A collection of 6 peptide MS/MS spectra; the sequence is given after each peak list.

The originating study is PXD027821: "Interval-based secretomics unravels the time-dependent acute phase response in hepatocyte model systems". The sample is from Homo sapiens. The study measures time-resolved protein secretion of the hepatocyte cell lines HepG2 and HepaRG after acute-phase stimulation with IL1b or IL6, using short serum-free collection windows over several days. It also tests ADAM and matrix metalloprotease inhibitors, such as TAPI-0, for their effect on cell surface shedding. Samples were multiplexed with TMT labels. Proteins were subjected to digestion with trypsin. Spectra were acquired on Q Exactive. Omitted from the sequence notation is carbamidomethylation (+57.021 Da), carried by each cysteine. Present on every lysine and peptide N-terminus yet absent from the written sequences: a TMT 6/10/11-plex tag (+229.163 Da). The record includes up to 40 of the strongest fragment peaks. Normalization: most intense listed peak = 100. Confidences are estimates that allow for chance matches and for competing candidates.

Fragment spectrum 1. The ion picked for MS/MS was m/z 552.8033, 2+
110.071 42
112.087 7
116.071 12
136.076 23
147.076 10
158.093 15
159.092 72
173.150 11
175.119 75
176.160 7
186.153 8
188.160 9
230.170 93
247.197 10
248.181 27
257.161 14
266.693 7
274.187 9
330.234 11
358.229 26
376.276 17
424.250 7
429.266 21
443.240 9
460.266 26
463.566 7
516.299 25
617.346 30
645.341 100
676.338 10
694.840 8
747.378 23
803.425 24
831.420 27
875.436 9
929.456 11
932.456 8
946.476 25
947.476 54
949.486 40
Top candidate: QASEWVR
Certainty: 99%
Close rivals: nothing close
Elemental formula: C46[13C]4H78N13[15N]O14; Matched intensity: 64%; Cleavages seen: 6 of 6; Species: Homo sapiens; Measured neutral mass: 1103.592 Da; Residues the ladder does not order: none
Ions assigned: {"immonium R-NH3": 112.087, "y(1)-NH3": 158.093, "immonium W": 159.092, "y(1)": 175.119, "whole tag": 230.170, "y(2)-NH3": 257.161, "y(2)": 274.187, "a(1)": 330.234, "b(1)": 358.229, "b(2)": 429.266, "y(3)-NH3": 443.240, "y(3)": 460.266, "b(3)": 516.299, "a(4)": 617.346, "b(4)": 645.341, "y(5)": 676.338, "y(6)": 747.378, "a(5)": 803.425, "b(5)": 831.420}

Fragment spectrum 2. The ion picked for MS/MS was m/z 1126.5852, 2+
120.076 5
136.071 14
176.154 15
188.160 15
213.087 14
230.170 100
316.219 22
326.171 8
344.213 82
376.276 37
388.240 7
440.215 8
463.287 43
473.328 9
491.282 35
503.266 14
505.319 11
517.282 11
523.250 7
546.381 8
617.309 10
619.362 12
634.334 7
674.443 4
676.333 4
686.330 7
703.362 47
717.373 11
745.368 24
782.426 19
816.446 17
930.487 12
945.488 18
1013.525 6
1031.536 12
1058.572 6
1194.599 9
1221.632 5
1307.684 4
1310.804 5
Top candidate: NFPDLNTYIYYNEK
Certainty: 99%
Close rivals: nothing close
Elemental formula: C100[13C]8H156N20[15N]2O30; Matched intensity: 76%; Cleavages seen: 12 of 13; Species: Homo sapiens; Measured neutral mass: 2251.156 Da; Residues the ladder does not order: P3-D4
Ions assigned: {"int. PD": 213.087, "whole tag": 230.170, "a(1)": 316.219, "int. PDL": 326.171, "b(1)": 344.213, "y(1)": 376.276, "int. YIY": 440.215, "a(2)": 463.287, "b(2)": 491.282, "y(2)": 505.319, "y(3)": 619.362, "b(4)-NH3": 686.330, "b(4)": 703.362, "y(4)": 782.426, "b(5)": 816.446, "b(6)": 930.487, "y(5)": 945.488, "b(7)-H2O": 1013.525, "b(7)": 1031.536, "y(6)": 1058.572, "b(8)": 1194.599, "y(7)": 1221.632, "b(9)": 1307.684}

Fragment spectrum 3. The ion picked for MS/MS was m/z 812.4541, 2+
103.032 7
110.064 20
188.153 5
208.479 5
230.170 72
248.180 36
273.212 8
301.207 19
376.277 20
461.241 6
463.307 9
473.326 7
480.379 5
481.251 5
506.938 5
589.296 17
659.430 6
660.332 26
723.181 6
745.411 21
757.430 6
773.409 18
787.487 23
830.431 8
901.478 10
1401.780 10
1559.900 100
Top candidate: ACQALGAM(ox)LSK
Certainty: 99%
Close rivals: nothing close
Elemental formula: C63[13C]8H124N16[15N]2O20S2; Matched intensity: 50%; Cleavages seen: 9 of 10; Species: Homo sapiens; Measured neutral mass: 1622.894 Da; Residues the ladder does not order: M8-L9
Ions assigned: {"whole tag": 230.170, "a(1)": 273.212, "b(1)": 301.207, "y(1)": 376.277, "b(2)": 461.241, "y(2)": 463.307, "b(3)": 589.296, "y(4)-CH4SO": 659.430, "b(4)": 660.332, "b(5)": 773.409, "y(6)-CH4SO": 787.487, "b(6)": 830.431, "b(7)": 901.478}

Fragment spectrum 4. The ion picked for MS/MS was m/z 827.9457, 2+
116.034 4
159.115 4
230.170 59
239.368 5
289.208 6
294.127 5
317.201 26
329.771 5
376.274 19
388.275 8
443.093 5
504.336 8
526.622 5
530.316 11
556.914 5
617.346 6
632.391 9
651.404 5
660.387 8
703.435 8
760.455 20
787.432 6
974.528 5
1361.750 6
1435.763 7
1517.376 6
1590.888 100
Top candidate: SVNSSTM(ox)AQQK
Certainty: 99%
Close rivals: nothing close
Elemental formula: C62[13C]8H121N17[15N]2O24S; Matched intensity: 44%; Cleavages seen: 7 of 10; Species: Homo sapiens; Measured neutral mass: 1653.877 Da; Residues the ladder does not order: V2-N3, S5-M7
Ions assigned: {"whole tag": 230.170, "a(1)": 289.208, "b(1)": 317.201, "y(1)": 376.274, "a(2)": 388.275, "y(2)": 504.336, "b(3)": 530.316, "b(4)": 617.346, "y(3)": 632.391, "y(4)": 703.435}

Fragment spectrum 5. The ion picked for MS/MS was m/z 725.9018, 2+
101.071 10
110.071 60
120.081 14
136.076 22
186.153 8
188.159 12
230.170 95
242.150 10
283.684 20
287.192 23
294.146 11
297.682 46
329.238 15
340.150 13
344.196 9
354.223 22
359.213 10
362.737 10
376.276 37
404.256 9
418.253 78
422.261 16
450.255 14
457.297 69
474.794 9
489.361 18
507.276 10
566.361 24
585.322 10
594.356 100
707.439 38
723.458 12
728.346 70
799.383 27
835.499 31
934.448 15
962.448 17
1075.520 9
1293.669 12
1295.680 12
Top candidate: GYYDAYLK
Certainty: 99%
Close rivals: nothing close
Elemental formula: C64[13C]8H105N11[15N]2O18; Matched intensity: 36%; Cleavages seen: 6 of 7; Species: Homo sapiens; Measured neutral mass: 1449.789 Da; Residues the ladder does not order: Y3-D4
Ions assigned: {"immonium Y": 136.076, "whole tag": 230.170, "b(1)": 287.192, "y(1)": 376.276, "a(2)": 422.261, "b(2)": 450.255, "y(2)": 489.361, "a(3)": 585.322, "y(4)": 723.458, "b(4)": 728.346, "b(5)": 799.383, "a(6)": 934.448, "b(6)": 962.448}

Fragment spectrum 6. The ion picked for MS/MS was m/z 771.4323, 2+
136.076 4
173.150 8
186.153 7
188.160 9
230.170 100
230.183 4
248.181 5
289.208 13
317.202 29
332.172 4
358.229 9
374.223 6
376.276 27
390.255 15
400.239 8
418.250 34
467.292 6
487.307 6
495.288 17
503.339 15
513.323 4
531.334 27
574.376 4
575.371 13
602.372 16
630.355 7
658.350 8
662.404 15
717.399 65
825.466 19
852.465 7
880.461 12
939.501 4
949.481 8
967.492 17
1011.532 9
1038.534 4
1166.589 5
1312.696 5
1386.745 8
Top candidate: STLADYSAQK
Certainty: 99%
Close rivals: nothing close
Elemental formula: C62[13C]8H114N14[15N]2O22; Matched intensity: 82%; Cleavages seen: 9 of 9; Species: Homo sapiens; Measured neutral mass: 1540.850 Da; Residues the ladder does not order: none
Ions assigned: {"immonium Y": 136.076, "whole tag": 230.170, "a(1)": 289.208, "b(1)": 317.202, "y(1)": 376.276, "a(2)": 390.255, "b(2)-H2O": 400.239, "b(2)": 418.250, "y(2)-NH3": 487.307, "a(3)": 503.339, "b(3)-H2O": 513.323, "b(3)": 531.334, "a(4)": 574.376, "y(3)": 575.371, "b(4)": 602.372, "y(4)": 662.404, "b(5)": 717.399, "y(5)": 825.466, "a(6)": 852.465, "b(6)": 880.461, "a(7)": 939.501, "b(7)-H2O": 949.481, "b(7)": 967.492, "y(7)": 1011.532, "b(8)": 1038.534, "b(9)": 1166.589}